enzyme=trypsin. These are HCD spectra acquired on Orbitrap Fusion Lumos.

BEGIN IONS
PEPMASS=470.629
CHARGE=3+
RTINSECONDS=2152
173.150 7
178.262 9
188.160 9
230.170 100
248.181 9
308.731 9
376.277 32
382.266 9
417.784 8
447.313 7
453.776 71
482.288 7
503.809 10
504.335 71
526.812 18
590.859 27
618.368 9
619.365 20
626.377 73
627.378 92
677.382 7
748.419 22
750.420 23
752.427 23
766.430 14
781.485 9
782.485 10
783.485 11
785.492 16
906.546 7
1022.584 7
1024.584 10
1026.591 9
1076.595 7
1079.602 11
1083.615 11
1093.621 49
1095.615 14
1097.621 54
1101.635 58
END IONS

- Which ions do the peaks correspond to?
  {"y1 +K[+229.1629]": 376.277, "y2 +A": 447.313, "y3 +G": 504.335, "y4 +D": 619.365, "y5 +F": 766.430, "b4": 906.546, "b4++": 453.776, "b5++ +G": 482.288, "y5-H2O": 748.419, "int. K[+229.1629]FDG": 677.382, "whole tag": 230.170}

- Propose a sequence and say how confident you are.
  [+229.1629]-GK[+229.1629]FDGAK[+229.1629] (confidence 99%)

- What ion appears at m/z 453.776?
  That's b4++ at m/z 453.776, in other words the first 4 residues (GKFD), charge 2+.